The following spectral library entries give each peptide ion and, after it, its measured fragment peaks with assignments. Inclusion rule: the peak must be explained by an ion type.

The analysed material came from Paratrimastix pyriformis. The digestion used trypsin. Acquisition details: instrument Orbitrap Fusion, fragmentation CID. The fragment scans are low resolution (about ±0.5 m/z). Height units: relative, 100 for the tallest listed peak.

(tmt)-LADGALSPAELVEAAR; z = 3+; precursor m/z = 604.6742
175.16=4 (y(1))
246.20=7 (y(2))
317.22=10 (y(3))
446.22=19 (y(4))
468.91=13 (b(8)-H2O++)
478.35=100 (y(9)++)
513.38=11 (b(9)++)
521.72=34 (y(10)++)
529.26=8 (b(3))
545.24=24 (y(5))
568.95=7 (b(10)-H2O++)
577.86=21 (b(10)++)
586.35=8 (b(4))
598.66=13 (p-H2O+++)
625.29=4 (b(11)-H2O++)
634.33=22 (b(11)++)
657.39=25 (b(5))
658.34=14 (y(6))
683.91=32 (b(12)++)
748.44=17 (b(13)++)
770.61=36 (b(6))
783.99=22 (b(14)++)
787.41=10 (y(7))
819.53=11 (b(15)++)
839.41=9 (b(7)-H2O)
857.42=50 (b(7))
955.62=46 (y(9))
1042.59=8 (y(10))
How sure: 0.99

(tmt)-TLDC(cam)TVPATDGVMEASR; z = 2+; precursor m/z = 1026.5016
331.37=4 (b(1))
333.25=6 (y(3))
444.26=10 (b(2))
541.26=4 (b(3)-H2O)
559.26=67 (b(3))
560.21=20 (b(3) 13C)
691.32=3 (a(4))
719.18=8 (b(4))
732.36=7 (y(7)-NH3)
749.33=100 (y(7))
750.30=44 (y(7) 13C)
792.28=5 (a(5))
802.48=9 (b(5)-H2O)
820.40=23 (b(5))
821.30=15 (b(5) 13C)
864.37=5 (y(8))
891.32=10 (a(6))
901.49=20 (b(6)-H2O)
902.42=9 (b(6)-H2O 13C)
919.39=64 (b(6))
920.50=43 (b(6) 13C)
1016.58=5 (b(7))
1116.50=7 (y(11)-NH3)
1133.51=70 (y(11))
1232.71=7 (y(12))
1303.62=41 (b(10))
1333.59=6 (y(13))
1459.77=4 (b(12))
1476.73=5 (y(14)-NH3)
1477.61=6 (y(14)-NH3 13C)
1493.72=38 (y(14))
1591.69=6 (y(15)-NH3)
1721.67=6 (y(16))
1722.74=7 (y(16) 13C)
How sure: 0.99

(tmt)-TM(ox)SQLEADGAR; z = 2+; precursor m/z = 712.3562
303.28=100 (a(1) or y(3))
489.22=23 (y(5))
676.47=78 (b(4)-NH3)
703.55=61 (p-H2O++)
935.42=35 (b(6))
1121.51=96 (b(8))
1178.69=22 (b(9))
1249.59=14 (b(10))
How sure: 0.99

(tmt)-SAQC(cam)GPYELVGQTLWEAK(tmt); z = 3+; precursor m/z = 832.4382
376.31=59 (y(1))
377.33=11 (y(1) 13C)
447.25=25 (y(2))
448.34=10 (y(2) 13C)
561.84=13 (b(8)++)
576.25=25 (y(3))
577.33=12 (y(3) 13C)
581.45=7 (y(8)++)
618.38=19 (b(9)++)
667.67=12 (b(10)++)
696.36=11 (b(11)++)
762.46=60 (y(4))
763.57=17 (y(4) 13C)
802.31=61 (b(13)-H2O++ or a(6))
810.97=32 (b(13)++)
812.36=9 (b(6)-H2O)
858.62=74 (b(14)-H2O++)
867.64=17 (b(14)++)
875.50=9 (y(5))
882.08=8 (y(13)++)
959.67=8 (y(6)-NH3)
960.64=40 (b(15)++)
976.53=6 (y(6))
993.31=9 (b(7))
1025.28=26 (b(16)++)
1060.92=100 (b(17)++)
1334.85=11 (b(10))
1335.74=11 (b(10) 13C)
1519.88=7 (b(12))
How sure: 0.99

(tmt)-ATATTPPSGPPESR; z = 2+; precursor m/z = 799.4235
273.24=7 (a(1))
301.22=6 (b(1))
402.10=7 (b(2))
455.20=5 (b(3)-H2O)
473.13=8 (b(3))
546.29=6 (a(4))
574.26=31 (b(4))
585.12=8 (y(5))
642.27=11 (y(6))
647.33=10 (a(5))
657.37=34 (b(5)-H2O)
675.21=78 (b(5))
712.26=6 (y(7)-NH3)
790.34=39 (p-H2O++)
826.20=12 (y(8))
923.35=100 (y(9))
924.43=6 (y(9) 13C)
1125.56=12 (y(11))
1196.58=14 (y(12))
1297.85=18 (y(13))
1336.74=15 (b(12))
How sure: 0.99